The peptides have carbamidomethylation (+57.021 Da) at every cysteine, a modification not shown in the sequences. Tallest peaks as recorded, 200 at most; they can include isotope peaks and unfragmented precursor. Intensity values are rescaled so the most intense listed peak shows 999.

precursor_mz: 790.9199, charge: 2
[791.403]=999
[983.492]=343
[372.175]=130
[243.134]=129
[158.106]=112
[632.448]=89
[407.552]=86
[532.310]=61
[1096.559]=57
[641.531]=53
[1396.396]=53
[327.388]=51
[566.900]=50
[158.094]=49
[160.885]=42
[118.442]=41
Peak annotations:
y10 983.49
y11 1096.56
b2 243.13
b3 372.18
Peptide: EIELIGSGGFGQVFK [very likely]
Theoretical neutral mass: 1579.8246 Da
Precursor error: +0.4 ppm
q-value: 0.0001
Protein match: Interferon-induced, double-stranded RNA-activated protein kinase (EIF2AK2, P19525)
Position in protein: 269-283
Organism: Homo sapiens
Precursor neutral mass: 1579.825 Da

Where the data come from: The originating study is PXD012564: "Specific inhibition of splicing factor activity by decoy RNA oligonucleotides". Species of origin: Homo sapiens. Recorded for this sample: strain: HEK293; material: nuclear extract; extract: biotinylated RNA oligonucleotide pull-down. Enzyme: trypsin. Measurements were performed with Q Exactive as the instrument. The peak lists were processed by MaxQuant, which moves fragments of known charge to their 1+ m/z.